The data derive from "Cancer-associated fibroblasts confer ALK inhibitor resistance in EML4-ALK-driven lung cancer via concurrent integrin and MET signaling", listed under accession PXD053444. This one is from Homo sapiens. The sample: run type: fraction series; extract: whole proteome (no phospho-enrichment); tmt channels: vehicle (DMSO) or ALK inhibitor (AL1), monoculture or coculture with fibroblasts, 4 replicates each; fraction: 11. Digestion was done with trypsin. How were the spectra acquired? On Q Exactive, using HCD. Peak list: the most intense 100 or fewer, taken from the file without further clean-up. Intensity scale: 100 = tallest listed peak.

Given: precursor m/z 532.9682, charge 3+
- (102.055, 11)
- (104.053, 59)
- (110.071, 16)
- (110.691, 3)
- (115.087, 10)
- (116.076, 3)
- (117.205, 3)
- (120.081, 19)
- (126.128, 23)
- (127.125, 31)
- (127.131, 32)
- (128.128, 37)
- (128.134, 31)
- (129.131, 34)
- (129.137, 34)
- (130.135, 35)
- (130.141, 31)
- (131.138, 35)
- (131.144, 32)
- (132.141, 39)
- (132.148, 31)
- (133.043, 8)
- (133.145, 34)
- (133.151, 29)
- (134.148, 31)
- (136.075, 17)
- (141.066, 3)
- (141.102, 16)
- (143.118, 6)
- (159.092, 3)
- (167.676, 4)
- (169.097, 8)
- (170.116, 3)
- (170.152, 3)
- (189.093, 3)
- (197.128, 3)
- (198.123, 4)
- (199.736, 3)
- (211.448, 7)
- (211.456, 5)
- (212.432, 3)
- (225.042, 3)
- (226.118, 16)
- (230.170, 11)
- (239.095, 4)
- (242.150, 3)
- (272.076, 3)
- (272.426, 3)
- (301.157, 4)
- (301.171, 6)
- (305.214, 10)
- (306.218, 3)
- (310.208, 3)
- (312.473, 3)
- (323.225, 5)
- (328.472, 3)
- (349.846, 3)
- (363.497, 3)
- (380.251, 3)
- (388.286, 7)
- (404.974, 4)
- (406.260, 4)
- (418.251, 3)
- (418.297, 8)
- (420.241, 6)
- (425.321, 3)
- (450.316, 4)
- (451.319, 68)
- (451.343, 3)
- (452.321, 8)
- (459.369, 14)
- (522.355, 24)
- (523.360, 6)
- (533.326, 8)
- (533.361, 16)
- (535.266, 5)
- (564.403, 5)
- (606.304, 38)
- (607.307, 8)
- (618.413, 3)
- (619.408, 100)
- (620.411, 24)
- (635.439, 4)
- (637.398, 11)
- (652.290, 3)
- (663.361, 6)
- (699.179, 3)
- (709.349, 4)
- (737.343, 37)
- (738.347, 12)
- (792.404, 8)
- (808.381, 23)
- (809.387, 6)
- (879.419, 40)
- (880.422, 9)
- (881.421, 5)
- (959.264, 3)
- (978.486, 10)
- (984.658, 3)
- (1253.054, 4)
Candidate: [TMTpro]-DDAMAAVPAK[TMTpro] (99%)
Mods: a TMTpro tag on the N-terminus and a TMTpro tag on K10 | Molecular formula: C57[13C]14H119N13[15N]4O21S | Share of listed intensity explained: 76% | Backbone bonds with an ion: 9 of 9 | Protein match: Protein diaphanous homolog 1 (DIAPH1, O60610) | Protein positions: 1240-1249 | Order not fixed by the main ion series: none
Labelled peaks: 104.053 M immonium; 126.128 reporter ion; 127.125 reporter ion; 127.131 reporter ion; 128.128 reporter ion; 128.134 reporter ion; 129.131 reporter ion; 129.137 reporter ion; 130.135 reporter ion; 130.141 reporter ion; 131.138 reporter ion; 131.144 reporter ion; 132.141 reporter ion; 132.148 reporter ion; 133.145 reporter ion; 133.151 reporter ion; 134.148 reporter ion; 141.102 int. PA-28; 169.097 int. PA; 197.128 int. VP; 242.150 int. AAV; 305.214 intact tag; 306.218 intact tag+i; 310.208 y3^2; 420.241 b1; 451.319 y1; 452.321 y1+i; 522.355 y2; 523.360 y2+i; 535.266 b2; 606.304 b3; 607.307 b3+i; 619.408 y3; 620.411 y3+i; 709.349 a4; 737.343 b4; 738.347 b4+i; 808.381 b5; 809.387 b5+i; 879.419 b6; 880.422 b6+i; 881.421 b6+2i; 978.486 b7